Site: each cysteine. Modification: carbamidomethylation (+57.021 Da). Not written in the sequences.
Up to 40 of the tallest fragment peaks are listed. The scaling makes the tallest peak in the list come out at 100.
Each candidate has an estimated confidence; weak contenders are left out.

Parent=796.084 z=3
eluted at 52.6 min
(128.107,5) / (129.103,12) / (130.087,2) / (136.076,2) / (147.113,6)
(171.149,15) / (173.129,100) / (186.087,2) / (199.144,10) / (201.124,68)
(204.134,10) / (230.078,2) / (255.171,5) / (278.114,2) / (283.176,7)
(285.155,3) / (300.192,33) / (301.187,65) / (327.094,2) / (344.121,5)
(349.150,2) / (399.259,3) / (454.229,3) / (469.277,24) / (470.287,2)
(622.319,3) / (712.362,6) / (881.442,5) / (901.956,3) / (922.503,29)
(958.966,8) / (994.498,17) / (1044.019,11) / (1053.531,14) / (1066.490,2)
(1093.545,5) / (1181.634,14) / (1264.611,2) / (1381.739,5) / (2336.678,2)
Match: SIVVANYEESIKMPINEPAPGK, almost certain
Modifications: none | Calculated monoisotopic mass: 2385.2250 Da | Protein's organism: Homo sapiens | Measured neutral mass: 2385.230 Da | Order not fixed by the main ion series: S1-I2, Y7-E9, S10-I11, P14-I15, N16-E17, P18-A19
Peak annotations: 147.11 -> y(1) | 204.13 -> y(2) | 301.19 -> y(3) | 469.28 -> y(5) | 712.36 -> y(7) | 922.50 -> y(9) | 1053.53 -> y(10) | 1181.63 -> y(11) | 1381.74 -> y(13) | 901.96 -> y(16) 2+ | 958.97 -> y(17) 2+ | 994.50 -> y(18) 2+ | 1044.02 -> y(19) 2+ | 1093.55 -> y(20) 2+ | 201.12 -> b(2) | 300.19 -> b(3) | 399.26 -> b(4) | 129.10 -> y(1)-H2O | 130.09 -> y(1)-NH3 | 283.18 -> y(3)-H2O | 173.13 -> a(2) | 171.15 -> int VV-CO | 186.09 -> int AN | 199.14 -> int VV | 278.11 -> int NY | 285.16 -> int VAN | 349.15 -> int ANY | 454.23 -> int PINE | 622.32 -> int PINEPA | 136.08 -> imm(Y)

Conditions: The sample is from Homo sapiens. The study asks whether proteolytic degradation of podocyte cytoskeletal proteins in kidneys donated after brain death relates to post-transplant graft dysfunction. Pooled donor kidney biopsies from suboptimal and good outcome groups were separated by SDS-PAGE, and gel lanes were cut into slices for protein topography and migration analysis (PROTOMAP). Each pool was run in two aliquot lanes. The proteins underwent trypsin digestion. Data acquired on Q Exactive HF.